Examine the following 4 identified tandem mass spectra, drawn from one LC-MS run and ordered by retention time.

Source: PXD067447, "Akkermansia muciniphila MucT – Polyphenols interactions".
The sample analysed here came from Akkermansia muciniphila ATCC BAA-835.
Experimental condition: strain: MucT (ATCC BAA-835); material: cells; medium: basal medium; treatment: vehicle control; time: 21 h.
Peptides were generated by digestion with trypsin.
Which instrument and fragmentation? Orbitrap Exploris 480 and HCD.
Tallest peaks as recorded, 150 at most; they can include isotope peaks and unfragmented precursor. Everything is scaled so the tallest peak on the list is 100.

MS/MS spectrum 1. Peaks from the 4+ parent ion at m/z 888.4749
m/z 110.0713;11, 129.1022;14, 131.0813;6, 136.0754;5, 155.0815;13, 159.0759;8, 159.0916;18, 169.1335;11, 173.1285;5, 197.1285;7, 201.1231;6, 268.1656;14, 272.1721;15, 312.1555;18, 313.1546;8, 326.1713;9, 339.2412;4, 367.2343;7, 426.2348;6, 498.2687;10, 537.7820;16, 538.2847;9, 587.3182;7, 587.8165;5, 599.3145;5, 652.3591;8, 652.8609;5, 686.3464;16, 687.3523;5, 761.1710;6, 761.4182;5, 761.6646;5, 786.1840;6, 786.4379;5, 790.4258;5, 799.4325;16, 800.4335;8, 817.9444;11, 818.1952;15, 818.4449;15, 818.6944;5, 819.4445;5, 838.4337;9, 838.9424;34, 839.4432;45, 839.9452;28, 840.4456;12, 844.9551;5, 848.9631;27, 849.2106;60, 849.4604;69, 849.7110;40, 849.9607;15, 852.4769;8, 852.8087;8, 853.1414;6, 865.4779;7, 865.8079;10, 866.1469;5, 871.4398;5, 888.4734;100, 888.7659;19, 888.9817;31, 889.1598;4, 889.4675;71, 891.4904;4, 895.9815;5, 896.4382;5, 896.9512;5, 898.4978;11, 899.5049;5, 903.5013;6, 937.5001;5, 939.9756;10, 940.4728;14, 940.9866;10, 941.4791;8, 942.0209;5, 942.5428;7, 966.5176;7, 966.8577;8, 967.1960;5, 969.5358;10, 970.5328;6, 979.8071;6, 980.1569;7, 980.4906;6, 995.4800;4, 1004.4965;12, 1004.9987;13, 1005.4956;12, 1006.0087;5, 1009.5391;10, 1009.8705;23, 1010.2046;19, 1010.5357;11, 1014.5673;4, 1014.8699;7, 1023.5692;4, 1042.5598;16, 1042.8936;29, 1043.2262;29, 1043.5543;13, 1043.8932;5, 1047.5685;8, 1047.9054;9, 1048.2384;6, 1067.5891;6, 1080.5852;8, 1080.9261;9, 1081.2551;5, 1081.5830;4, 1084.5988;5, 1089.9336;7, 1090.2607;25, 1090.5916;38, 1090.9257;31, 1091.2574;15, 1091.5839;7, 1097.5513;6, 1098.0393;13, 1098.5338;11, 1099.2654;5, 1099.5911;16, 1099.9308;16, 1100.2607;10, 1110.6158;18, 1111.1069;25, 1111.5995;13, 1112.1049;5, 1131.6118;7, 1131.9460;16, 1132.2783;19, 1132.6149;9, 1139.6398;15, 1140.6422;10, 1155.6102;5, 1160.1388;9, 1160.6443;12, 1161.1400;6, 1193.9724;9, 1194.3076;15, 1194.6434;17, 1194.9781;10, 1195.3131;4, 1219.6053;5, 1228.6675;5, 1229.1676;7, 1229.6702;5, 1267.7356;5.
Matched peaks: 110.07 imm(H), 131.08 a2, 136.08 imm(Y), 159.08 b2, 268.17 int(PGL), 272.17 y2, 313.15 b4, 367.23 int(PGLV), 426.23 b5, 498.27 y4, 599.31 y5, 686.35 y6, 687.35 y6 M+1, 799.43 y7, 800.43 y7 M+1, 848.96 y32^4, 849.21 y32^4 M+1, 849.46 y32^4 M+2, 849.71 y32^4 M+3, 852.48 y24^3, 852.81 y24^3 M+1, 853.14 y24^3 M+2, 888.47 precursor^4, 898.50 y8, 899.50 y8 M+1, 966.52 y27^3, 966.86 y27^3 M+1, 967.20 y27^3 M+2, 969.54 y9, 970.53 y9 M+1, 1009.54 y28^3, 1009.87 y28^3 M+1, 1010.20 y28^3 M+2, 1010.54 y28^3 M+3, 1014.57 y19-H2O^2, 1023.57 y19^2, 1042.56 y29^3, 1042.89 y29^3 M+1, 1043.23 y29^3 M+2, 1043.55 y29^3 M+3, 1099.27 y31^3, 1099.59 y31^3 M+1, 1099.93 y31^3 M+2, 1100.26 y31^3 M+3, 1110.62 y21^2, 1131.61 y32^3, 1131.95 y32^3 M+1, 1132.28 y32^3 M+2, 1132.61 y32^3 M+3, 1139.64 y11, 1140.64 y11 M+1, 1160.14 y22^2, 1160.64 y22^2 M+1, 1161.14 y22^2 M+2, 1228.67 y23^2, 1229.17 y23^2 M+1, 1229.67 y23^2 M+2, 1267.74 y12
Candidate: ASPGLVENLDVHVSSYGSVMKLKGLAVISTPEPR
Certainty: 90%
PTMs: none
Chemical formula: C157H260N42O49S
Monoisotopic mass: 3549.8865 Da
Bond coverage: 20 of 33
Order taken from the database: A1-S2, N8-D10, Y16-L22, G24-L25, P31-E32, P33-R34

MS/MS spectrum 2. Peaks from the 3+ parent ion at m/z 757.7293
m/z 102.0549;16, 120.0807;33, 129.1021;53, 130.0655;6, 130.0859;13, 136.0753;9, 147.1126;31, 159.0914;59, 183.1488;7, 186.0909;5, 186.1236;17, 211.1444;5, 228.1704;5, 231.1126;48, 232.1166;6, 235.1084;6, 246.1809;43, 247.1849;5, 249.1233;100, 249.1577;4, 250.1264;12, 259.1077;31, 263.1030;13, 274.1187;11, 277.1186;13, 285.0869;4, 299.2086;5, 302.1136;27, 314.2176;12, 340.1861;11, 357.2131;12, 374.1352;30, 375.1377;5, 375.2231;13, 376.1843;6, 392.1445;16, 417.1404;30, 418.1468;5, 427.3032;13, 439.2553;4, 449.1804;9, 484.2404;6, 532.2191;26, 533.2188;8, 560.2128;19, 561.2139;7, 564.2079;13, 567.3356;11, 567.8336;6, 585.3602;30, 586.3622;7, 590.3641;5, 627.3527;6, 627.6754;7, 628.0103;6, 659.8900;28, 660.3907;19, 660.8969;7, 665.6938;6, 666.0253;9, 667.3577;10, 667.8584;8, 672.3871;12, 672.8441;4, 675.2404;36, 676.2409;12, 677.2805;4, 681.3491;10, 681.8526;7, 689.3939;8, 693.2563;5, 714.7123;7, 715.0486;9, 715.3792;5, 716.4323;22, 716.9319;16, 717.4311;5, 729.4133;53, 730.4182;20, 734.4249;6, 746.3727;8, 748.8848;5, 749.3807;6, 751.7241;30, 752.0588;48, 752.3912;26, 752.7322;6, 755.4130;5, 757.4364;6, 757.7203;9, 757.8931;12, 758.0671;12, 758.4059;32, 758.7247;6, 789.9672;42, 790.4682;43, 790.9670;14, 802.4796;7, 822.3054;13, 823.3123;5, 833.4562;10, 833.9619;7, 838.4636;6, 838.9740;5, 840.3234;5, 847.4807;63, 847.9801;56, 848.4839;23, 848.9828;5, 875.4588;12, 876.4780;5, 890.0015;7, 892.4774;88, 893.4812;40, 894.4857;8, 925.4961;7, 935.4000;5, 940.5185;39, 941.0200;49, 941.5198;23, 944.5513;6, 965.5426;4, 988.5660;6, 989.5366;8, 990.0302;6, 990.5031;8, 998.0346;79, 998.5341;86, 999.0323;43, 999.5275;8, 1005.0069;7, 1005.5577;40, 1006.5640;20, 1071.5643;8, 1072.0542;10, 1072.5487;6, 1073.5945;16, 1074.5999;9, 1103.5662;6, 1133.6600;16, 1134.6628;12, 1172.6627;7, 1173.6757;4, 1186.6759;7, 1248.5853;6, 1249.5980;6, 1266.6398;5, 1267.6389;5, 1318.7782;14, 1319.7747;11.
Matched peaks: 102.05 a1, 120.08 imm(F), 129.10 y1-H2O, 130.09 y1-NH3, 136.08 imm(Y), 147.11 y1, 159.09 imm(W), 183.15 int(PI-CO), 186.12 int(GK), 211.14 int(PI), 228.17 y2-H2O, 235.11 int(FD-CO), 246.18 y2, 247.18 y2 M+1, 249.12 a2, 250.13 a2 M+1, 259.11 b2-H2O, 263.10 int(FD), 274.12 int(DW-CO), 277.12 b2, 299.21 int(IGK), 302.11 int(DW), 314.22 int(GKK), 340.19 int(PIE), 357.21 y3-H2O, 374.14 b3-H2O, 375.14 b3-H2O M+1, 375.22 y3, 376.18 int(DFI), 392.14 b3, 417.14 int(DWD), 418.15 int(DWD) M+1, 427.30 int(IGKK), 439.26 int(PIEV), 449.18 int(FDW), 560.21 b4-H2O, 561.21 b4-H2O M+1, 564.21 int(FDWD), 567.34 y10^2, 567.83 y10^2 M+1, 585.36 y5, 586.36 y5 M+1, 627.35 y16^3, 659.89 y12^2, 660.39 y12^2 M+1, 660.90 y12^2 M+2, 665.69 y17^3, 666.03 y17^3 M+1, 672.39 y6, 675.24 b5-H2O, 676.24 b5-H2O M+1, 681.35 b11-H2O^2, 681.85 b11-H2O^2 M+1, 693.26 b5, 714.71 y18^3, 715.05 y18^3 M+1, 715.38 y18^3 M+2, 716.43 y13^2, 716.93 y13^2 M+1, 717.43 y13^2 M+2, 729.41 y7, 730.42 y7 M+1, 751.72 precursor-H2O^3, 752.06 precursor-NH3^3, 752.39 precursor-NH3^3 M+1, 752.73 precursor-NH3^3 M+2, 789.97 y14^2, 790.47 y14^2 M+1, 790.97 y14^2 M+2, 822.31 b6-H2O, 823.31 b6-H2O M+1, 840.32 b6, 847.48 y15^2, 847.98 y15^2 M+1, 848.48 y15^2 M+2, 848.98 y15^2 M+3, 875.46 y8-NH3, 892.48 y8, 893.48 y8 M+1, 894.49 y8 M+2, 935.40 b7-H2O, 940.52 y16^2, 941.02 y16^2 M+1, 941.52 y16^2 M+2, 998.03 y17^2, 998.53 y17^2 M+1, 999.03 y17^2 M+2, 999.53 y17^2 M+3, 1005.56 y9, 1006.56 y9 M+1, 1071.56 y18^2, 1133.66 y10, 1134.66 y10 M+1, 1249.60 b10-NH3, 1318.78 y12, 1319.77 y12 M+1
Candidate: EFDWDFIGKKIYGSPIEVK
Certainty: 99%
PTMs: none
Chemical formula: C109H159N23O30
Monoisotopic mass: 2270.1623 Da
Bond coverage: 16 of 18
Order taken from the database: G8-K9, P15-I16

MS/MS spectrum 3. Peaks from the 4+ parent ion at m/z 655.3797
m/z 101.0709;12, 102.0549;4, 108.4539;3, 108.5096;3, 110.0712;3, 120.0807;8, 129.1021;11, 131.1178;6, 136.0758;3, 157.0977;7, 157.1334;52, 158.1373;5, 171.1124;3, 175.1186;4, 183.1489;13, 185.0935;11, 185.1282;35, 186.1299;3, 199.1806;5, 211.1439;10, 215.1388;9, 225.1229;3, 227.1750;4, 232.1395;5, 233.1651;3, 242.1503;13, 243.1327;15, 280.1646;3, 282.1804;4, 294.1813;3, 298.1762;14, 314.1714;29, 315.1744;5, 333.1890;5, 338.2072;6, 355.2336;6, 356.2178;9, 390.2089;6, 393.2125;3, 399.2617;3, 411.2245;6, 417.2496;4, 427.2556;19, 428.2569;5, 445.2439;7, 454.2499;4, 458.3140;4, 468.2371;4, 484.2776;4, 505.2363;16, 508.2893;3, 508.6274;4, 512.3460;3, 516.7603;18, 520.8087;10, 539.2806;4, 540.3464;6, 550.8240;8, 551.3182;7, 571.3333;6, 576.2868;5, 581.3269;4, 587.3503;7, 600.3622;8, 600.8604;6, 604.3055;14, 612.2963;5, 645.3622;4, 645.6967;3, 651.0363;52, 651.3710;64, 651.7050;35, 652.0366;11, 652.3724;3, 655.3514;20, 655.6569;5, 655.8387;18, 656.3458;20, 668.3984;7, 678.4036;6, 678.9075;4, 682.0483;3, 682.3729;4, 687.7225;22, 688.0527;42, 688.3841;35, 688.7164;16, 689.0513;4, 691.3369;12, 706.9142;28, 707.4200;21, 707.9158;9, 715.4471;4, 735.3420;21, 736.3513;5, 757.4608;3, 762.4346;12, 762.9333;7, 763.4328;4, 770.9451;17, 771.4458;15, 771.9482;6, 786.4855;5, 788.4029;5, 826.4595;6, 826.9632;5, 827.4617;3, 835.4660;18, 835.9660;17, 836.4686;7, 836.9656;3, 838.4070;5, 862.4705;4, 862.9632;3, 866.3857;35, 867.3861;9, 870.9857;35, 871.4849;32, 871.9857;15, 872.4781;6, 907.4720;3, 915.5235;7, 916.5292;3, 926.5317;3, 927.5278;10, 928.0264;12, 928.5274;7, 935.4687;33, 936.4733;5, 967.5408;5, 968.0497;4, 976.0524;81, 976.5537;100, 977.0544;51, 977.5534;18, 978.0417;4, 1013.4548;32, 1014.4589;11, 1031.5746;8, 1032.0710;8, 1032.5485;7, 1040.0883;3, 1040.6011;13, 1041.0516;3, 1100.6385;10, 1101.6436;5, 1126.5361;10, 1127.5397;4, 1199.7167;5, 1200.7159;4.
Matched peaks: 101.07 imm(Q), 102.05 imm(E), 129.10 int(GV-CO), 157.10 int(GV), 157.13 a2, 158.14 a2 M+1, 171.11 int(IG), 175.12 y1, 183.15 int(PL-CO), 185.13 b2, 186.13 b2 M+1, 199.18 int(LL-CO), 211.14 int(PL), 215.14 int(LE-CO), 225.12 int(LE-H2O), 227.18 int(LL), 232.14 y2, 242.15 int(LQ), 243.13 int(LE), 282.18 int(PLA), 294.18 y5^2, 314.17 b3, 315.17 b3 M+1, 338.21 int(LEL-H2O), 355.23 int(LLQ), 356.22 int(LEL), 399.26 a4, 411.22 int(PLAE), 427.26 b4, 428.26 b4 M+1, 458.31 y4, 484.28 int(ELLQ), 512.35 a5, 539.28 int(PLAEQ), 540.35 b5, 550.82 y10^2, 587.35 y5, 600.36 y11^2, 600.86 y11^2 M+1, 651.04 y19^3, 651.37 y19^3 M+1, 651.71 y19^3 M+2, 652.04 y19^3 M+3, 668.40 b6, 678.40 y13^2, 678.91 y13^2 M+1, 706.91 y14^2, 707.42 y14^2 M+1, 707.92 y14^2 M+2, 715.45 y6, 762.43 y15-NH3^2, 762.93 y15-NH3^2 M+1, 763.43 y15-NH3^2 M+2, 770.95 y15^2, 771.45 y15^2 M+1, 771.95 y15^2 M+2, 786.49 y7, 826.46 y16-H2O^2, 826.96 y16-H2O^2 M+1, 827.46 y16-H2O^2 M+2, 835.47 y16^2, 835.97 y16^2 M+1, 836.47 y16^2 M+2, 836.97 y16^2 M+3, 862.47 y17-NH3^2, 870.99 y17^2, 871.48 y17^2 M+1, 871.99 y17^2 M+2, 915.52 y8, 916.53 y8 M+1, 927.53 y18^2, 928.03 y18^2 M+1, 928.53 y18^2 M+2, 967.54 y19-NH3^2, 968.05 y19-NH3^2 M+1, 976.05 y19^2, 976.55 y19^2 M+1, 977.05 y19^2 M+2, 977.55 y19^2 M+3, 1031.57 y20-NH3^2, 1032.07 y20-NH3^2 M+1, 1040.09 y20^2, 1100.64 y10, 1101.64 y10 M+1, 1199.72 y11, 1200.72 y11 M+1
Candidate: ALELLQPLAEQGGVVGKEAKELIGR
Certainty: 99%
PTMs: none
Chemical formula: C116H200N32O36
Monoisotopic mass: 2617.4803 Da
Bond coverage: 20 of 24
Order taken from the database: A1-L2, G13-V14, G16-K17
Probable second peptide in the scan: FILHYNFPPFSVGDTGR [z=3] - 333.19 y3, 505.24 y5, 604.31 y6, 691.34 y7, 838.41 y8

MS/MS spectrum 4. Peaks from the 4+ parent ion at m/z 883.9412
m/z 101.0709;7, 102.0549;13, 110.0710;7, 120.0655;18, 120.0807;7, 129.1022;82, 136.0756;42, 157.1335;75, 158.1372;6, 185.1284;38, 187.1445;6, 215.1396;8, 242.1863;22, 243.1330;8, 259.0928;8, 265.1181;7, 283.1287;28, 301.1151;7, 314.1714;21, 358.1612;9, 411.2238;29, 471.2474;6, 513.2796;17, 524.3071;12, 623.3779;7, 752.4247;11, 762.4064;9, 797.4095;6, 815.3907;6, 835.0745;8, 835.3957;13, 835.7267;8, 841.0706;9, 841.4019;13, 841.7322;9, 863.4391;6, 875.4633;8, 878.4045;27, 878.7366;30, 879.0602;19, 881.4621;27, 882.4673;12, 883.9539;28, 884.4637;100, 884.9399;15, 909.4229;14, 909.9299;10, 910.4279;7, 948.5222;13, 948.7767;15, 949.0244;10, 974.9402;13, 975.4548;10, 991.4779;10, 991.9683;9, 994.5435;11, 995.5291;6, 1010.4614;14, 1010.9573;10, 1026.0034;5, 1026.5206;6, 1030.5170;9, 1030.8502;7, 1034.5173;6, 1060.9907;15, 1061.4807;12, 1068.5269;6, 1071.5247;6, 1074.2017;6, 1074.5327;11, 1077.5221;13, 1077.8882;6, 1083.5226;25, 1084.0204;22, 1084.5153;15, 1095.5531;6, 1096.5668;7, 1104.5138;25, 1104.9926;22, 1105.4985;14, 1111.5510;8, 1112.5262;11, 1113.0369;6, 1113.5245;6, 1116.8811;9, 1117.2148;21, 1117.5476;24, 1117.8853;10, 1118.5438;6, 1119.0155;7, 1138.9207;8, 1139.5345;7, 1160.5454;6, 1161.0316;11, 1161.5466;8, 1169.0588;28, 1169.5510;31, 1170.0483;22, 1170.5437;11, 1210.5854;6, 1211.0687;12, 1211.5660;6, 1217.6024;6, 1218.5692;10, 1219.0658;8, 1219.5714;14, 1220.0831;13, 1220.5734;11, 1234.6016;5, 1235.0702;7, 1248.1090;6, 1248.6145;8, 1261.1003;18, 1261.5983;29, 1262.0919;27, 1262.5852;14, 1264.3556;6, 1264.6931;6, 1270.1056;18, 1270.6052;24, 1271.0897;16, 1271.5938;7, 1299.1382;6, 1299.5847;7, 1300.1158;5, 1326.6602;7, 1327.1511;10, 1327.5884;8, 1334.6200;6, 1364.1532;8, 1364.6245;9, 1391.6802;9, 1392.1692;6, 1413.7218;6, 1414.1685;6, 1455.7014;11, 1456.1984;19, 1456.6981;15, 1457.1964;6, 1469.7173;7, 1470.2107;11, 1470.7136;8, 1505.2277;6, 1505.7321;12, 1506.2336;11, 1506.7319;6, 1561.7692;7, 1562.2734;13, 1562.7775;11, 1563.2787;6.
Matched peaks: 102.05 y1-H2O, 120.07 y1, 136.08 imm(Y), 157.13 a2, 158.14 a2 M+1, 185.13 b2, 187.14 int(TL-CO), 215.14 int(TL), 242.19 int(LK), 243.13 int(IE), 259.09 int(EE), 265.12 y2-H2O, 283.13 y2, 314.17 b3, 358.16 int(EEV), 411.22 y3, 471.25 int(IEEV), 524.31 y4, 623.38 y5, 752.42 y6, 863.44 y7-H2O, 881.46 y7, 882.47 y7 M+1, 994.54 y8, 1026.00 b18^2, 1083.52 b19^2, 1084.02 b19^2 M+1, 1084.52 b19^2 M+2, 1116.88 y29^3, 1117.21 y29^3 M+1, 1117.55 y29^3 M+2, 1117.89 y29^3 M+3, 1169.06 b21^2, 1169.55 b21^2 M+1, 1170.05 b21^2 M+2, 1170.54 b21^2 M+3, 1210.59 b22-H2O^2, 1211.07 b22-NH3^2, 1211.57 b22-NH3^2 M+1, 1219.57 b11, 1220.57 b11 M+1, 1261.10 b23-H2O^2, 1261.60 b23-H2O^2 M+1, 1262.09 b23-H2O^2 M+2, 1262.59 b23-H2O^2 M+3, 1270.11 b23^2, 1270.61 b23^2 M+1, 1326.66 b24^2, 1327.15 b24^2 M+1, 1334.62 b12, 1455.70 b26^2, 1456.20 b26^2 M+1, 1456.70 b26^2 M+2, 1457.20 b26^2 M+3, 1505.23 b27^2, 1505.73 b27^2 M+1, 1506.23 b27^2 M+2, 1506.73 b27^2 M+3, 1561.77 b28^2, 1562.27 b28^2 M+1, 1562.78 b28^2 M+2, 1563.28 b28^2 M+3
Candidate: AIEMGMSTLREDGLRNIYDGNTTIEEVLKYT
Certainty: 99%
PTMs: none
Chemical formula: C151H246N40O53S2
Monoisotopic mass: 3531.7225 Da
Bond coverage: 15 of 30
Order taken from the database: A1-I2, M4-E11, G13-Y18, G20-N21